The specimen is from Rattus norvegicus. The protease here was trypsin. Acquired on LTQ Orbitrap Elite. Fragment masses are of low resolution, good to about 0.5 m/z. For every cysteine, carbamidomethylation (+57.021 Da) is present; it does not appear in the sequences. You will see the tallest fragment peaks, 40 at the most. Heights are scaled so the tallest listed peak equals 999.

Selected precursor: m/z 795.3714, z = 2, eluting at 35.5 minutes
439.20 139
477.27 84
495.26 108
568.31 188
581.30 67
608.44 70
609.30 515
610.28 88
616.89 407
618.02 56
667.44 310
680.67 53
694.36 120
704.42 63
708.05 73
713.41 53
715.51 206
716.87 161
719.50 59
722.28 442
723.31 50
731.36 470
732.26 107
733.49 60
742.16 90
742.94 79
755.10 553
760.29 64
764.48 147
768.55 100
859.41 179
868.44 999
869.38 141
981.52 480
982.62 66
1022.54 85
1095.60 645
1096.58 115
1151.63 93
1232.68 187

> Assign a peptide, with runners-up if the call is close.
(+27.99)-EVTHNIHYETYR
Match confidence: 0.90
Close rivals: n/a

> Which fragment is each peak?
439.20 y3 | 477.27 b4-H2O | 495.26 b4 | 568.31 y4 | 581.30 a5 | 609.30 b5 | 610.28 b5 M+1 | 616.89 y9++ | 667.44 y10++ | 694.36 a6 | 704.42 b6-H2O | 708.05 y11-H2O++ | 713.41 y5-H2O | 716.87 y11++ | 722.28 b6 | 723.31 b6 M+1 | 731.36 y5 | 732.26 y5 M+1 | 859.41 b7 | 868.44 y6 | 869.38 y6 M+1 | 981.52 y7 | 982.62 y7 M+1 | 1022.54 b8 | 1095.60 y8 | 1096.58 y8 M+1 | 1151.63 b9 | 1232.68 y9

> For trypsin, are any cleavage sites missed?
Missed cleavages: none.